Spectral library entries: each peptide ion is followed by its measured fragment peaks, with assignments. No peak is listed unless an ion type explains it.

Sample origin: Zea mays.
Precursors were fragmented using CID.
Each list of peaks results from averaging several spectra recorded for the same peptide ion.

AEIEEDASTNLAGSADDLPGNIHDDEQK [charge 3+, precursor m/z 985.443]
1321.072 / 34 "y25^2",
1256.541 / 58 "y24^2",
1244.552 / 23 "b12",
1192.026 / 75 "y23^2",
1173.507 / 38 "b11",
1153.505 / 7 "y10 iso1",
1152.518 / 34 "y10",
1099.494 / 76 "y21^2 iso1",
1098.996 / 48 "y21^2",
1056.470 / 26 "y9 iso1",
1055.453 / 28 "y9",
1043.415 / 11 "b10-17",
1005.456 / 62 "y19^2 iso1",
1004.955 / 38 "y19^2",
979.427 / 48 "precursor-18^3",
928.370 / 22 "b9-18",
918.742 / 100 "y26^3",
891.386 / 54 "y17^2",
884.404 / 15 "y7",
855.872 / 66 "y16^2",
845.340 / 81 "b8",
771.326 / 27 "y6",
758.314 / 57 "b7",
687.270 / 24 "b6",
634.295 / 36 "internal PGNIHD",
633.801 / 26 "y11^2 iso1",
633.292 / 23 "y11^2",
576.760 / 95 "y10^2",
572.252 / 44 "b5",
443.208 / 53 "b4",
374.110 / 14 "internal EED"
Assignment confidence: 0.99